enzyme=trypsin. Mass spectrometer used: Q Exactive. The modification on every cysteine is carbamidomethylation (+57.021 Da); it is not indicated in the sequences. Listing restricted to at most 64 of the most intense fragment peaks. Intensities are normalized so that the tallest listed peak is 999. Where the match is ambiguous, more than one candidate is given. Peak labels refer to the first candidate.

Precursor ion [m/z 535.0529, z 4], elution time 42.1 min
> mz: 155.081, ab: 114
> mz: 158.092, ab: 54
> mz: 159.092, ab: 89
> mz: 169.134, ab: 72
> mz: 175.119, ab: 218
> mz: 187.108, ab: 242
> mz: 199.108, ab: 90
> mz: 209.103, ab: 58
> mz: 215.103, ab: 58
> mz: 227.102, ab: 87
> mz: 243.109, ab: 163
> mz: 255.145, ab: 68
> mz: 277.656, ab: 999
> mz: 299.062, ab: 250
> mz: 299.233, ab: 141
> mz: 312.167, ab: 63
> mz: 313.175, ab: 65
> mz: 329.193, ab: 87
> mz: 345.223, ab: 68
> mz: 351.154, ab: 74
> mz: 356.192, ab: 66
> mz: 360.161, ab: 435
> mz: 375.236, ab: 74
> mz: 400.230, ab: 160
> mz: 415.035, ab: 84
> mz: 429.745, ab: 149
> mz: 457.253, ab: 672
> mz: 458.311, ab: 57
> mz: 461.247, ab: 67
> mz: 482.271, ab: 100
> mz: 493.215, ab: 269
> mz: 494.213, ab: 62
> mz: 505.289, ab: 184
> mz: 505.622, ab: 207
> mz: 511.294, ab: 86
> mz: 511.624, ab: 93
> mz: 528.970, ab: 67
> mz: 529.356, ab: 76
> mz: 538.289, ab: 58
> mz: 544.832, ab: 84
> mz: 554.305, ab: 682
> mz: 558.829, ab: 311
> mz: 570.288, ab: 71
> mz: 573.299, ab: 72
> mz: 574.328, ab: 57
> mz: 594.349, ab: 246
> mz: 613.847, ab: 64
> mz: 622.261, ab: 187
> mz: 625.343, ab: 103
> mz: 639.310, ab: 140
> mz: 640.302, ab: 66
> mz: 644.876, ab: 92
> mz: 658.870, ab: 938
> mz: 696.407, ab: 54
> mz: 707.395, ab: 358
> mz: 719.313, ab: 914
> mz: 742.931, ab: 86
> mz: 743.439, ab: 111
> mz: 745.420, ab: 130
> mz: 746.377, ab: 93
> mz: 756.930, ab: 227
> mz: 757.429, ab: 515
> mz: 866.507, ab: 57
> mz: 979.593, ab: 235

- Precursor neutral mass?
  2136.182 Da, i.e. (m/z − 1.00728) × 4.

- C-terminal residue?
  R = arginine.

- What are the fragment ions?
  y1 (175.119), y3 (329.193), y4 (400.230), y5 (457.253), y6 (554.305), y6^2 (277.656), y7 (625.343), y7^2 (313.175), b4 (482.271), b6 (696.407), b8 (866.507), b9 (979.593), b10^2 (558.829), b11^2 (594.349), b12^2 (658.870), b13^2 (707.395), b14^2 (756.930), y1-17 (158.092), y2-17 (255.145), y3-17 (312.167), internal PG (155.081), internal EP-28 (199.108), internal HA (209.103), internal EP (227.102)

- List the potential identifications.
  1) RPLDTLLGLHAEPVAPGAGPR: firm
Probably mixed in: DVNQLSILPETCGR, 3+, precursor 534.60. Ions: b2 (215.103), y4 (493.215), b5 (570.288), y5 (622.261), y6 (719.313)